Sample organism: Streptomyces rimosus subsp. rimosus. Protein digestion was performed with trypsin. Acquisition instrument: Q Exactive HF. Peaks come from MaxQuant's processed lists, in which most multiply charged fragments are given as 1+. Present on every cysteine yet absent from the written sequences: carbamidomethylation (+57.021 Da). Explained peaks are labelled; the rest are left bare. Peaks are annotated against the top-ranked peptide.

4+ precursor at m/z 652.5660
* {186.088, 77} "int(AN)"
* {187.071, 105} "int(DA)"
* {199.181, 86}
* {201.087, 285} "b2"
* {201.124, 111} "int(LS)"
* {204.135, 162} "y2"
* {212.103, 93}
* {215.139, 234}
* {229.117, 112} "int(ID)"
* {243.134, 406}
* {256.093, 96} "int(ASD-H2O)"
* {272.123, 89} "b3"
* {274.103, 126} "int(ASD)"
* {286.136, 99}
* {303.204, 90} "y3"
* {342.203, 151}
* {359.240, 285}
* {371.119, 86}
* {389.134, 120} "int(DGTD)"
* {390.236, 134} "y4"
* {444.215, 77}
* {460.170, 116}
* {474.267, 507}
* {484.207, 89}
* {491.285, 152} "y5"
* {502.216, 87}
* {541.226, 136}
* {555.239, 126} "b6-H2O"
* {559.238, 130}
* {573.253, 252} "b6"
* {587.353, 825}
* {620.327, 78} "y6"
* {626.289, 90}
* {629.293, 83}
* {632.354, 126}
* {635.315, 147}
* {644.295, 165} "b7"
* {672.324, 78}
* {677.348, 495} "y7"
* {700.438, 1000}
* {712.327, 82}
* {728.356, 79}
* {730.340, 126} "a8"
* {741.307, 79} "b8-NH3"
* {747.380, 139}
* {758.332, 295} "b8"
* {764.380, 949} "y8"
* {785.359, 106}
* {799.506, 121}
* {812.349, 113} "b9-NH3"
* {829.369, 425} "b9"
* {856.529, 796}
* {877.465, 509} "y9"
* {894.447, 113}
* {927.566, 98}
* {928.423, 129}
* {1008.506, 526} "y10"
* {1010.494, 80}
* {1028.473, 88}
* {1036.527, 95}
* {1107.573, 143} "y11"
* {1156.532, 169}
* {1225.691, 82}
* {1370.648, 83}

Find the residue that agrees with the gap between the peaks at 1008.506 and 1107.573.
The gap is 99.067, which matches valine (V), residue mass 99.068.

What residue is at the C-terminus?
Lysine [K].

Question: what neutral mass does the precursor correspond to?
Multiplying (m/z − 1.00728) by 4 gives a neutral mass of 2606.235 Da.

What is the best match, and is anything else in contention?
AEASDVANAVIDGTDAVMLSGETSVGK
Conf.: 99%

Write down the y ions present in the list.
y2, y3, y4, y5, y6, y7, y8, y9, y10 and y11.

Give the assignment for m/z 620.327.
What appears at m/z 620.327 is y6, namely the last 6 residues (ETSVGK), charge 1+.